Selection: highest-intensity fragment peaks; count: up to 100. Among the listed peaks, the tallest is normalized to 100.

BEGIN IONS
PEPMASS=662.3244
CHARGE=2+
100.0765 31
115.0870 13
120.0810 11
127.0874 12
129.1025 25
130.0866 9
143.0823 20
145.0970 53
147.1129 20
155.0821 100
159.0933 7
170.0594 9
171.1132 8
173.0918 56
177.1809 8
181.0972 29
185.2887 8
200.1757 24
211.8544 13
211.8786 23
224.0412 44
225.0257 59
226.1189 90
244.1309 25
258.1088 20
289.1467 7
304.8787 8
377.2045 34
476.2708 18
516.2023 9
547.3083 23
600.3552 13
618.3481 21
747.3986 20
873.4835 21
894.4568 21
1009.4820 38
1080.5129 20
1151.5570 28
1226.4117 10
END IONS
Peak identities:
m/z 155.0821: b2-H2O
m/z 226.1189: b3-H2O
m/z 173.0918: b2
m/z 145.0970: a2
m/z 1009.4820: y9
m/z 377.2045: y3
m/z 1151.5570: y11
m/z 129.1025: y1-H2O
m/z 244.1309: b3
m/z 547.3083: y5
m/z 618.3481: y6
m/z 894.4568: y8
m/z 147.1129: y1
m/z 143.0823: int. AA
m/z 1080.5129: y10
m/z 258.1088: int. AAD
m/z 476.2708: y4
m/z 115.0870: int. AA-CO
m/z 120.0810: F immonium
m/z 130.0866: y1-NH3
m/z 171.1132: int. AV
Best candidate: ATAADFEAAVTEK (0.99)
Share of listed intensity explained: 65% | Species: Bacillus subtilis | Order taken from the database: A1-T2, F6-E7, T11-E12

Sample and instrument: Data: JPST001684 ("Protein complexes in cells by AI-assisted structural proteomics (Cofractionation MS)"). Biological source: Bacillus subtilis subsp. subtilis str. 168. Sample conditions: strain: 168. The protein sample was treated with trypsin for digestion. Analysis was carried out on Q Exactive.